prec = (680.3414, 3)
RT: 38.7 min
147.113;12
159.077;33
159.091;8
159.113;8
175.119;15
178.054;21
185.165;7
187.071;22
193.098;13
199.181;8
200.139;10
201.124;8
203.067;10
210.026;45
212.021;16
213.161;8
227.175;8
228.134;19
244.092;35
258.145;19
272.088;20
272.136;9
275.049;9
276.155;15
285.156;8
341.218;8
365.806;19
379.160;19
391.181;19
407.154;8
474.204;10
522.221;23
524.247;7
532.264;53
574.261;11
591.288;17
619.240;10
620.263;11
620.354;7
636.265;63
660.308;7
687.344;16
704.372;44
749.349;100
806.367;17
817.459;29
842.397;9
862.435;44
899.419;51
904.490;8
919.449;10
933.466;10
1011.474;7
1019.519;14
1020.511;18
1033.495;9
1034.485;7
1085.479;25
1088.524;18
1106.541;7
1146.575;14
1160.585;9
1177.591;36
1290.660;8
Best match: KYQNGILSDSAILNMDEK - 99%
Modifications: none; Chemical formula: C87H143N23O31S; Precursor error: -0.9 ppm; Explained intensity: 56%; Bond coverage: 13 of 17; Neutral mass: 2038.002 Da; Residues whose order the peaks leave open: K1-G5
Peak assignments: 147.11: y1 | 159.08: int SA | 199.18: int IL-CO | 200.14: int LN-CO | 201.12: int LS | 203.07: int SD | 227.18: int IL | 228.13: int LN | 258.15: y2-H2O | 276.16: y2 | 285.16: int NGI | 341.22: int ILN | 391.18: y3 | 474.20: int LNMD | 522.22: y4 | 574.26: b5-NH3 | 591.29: b5 | 619.24: y5-NH3 | 636.27: y5 | 687.34: b6-NH3 | 704.37: b6 | 749.35: y6 | 817.46: b7 | 862.44: y7 | 904.49: b8 | 933.47: y8 | 1019.52: b9 | 1020.51: y9 | 1088.52: b10-H2O | 1106.54: b10 | 1177.59: b11 | 1290.66: b12

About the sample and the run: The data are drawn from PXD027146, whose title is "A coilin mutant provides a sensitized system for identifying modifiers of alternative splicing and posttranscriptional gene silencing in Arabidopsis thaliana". Sample origin: Arabidopsis thaliana. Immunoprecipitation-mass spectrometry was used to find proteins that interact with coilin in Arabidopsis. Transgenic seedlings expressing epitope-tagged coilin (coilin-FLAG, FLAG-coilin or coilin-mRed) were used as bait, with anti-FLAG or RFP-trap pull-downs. Conditions of this sample: strain: Col-0; material: seedlings; time: 2 weeks old. The proteins underwent trypsin digestion. Mass spectrometer: Q Exactive. Fragmentation method: HCD.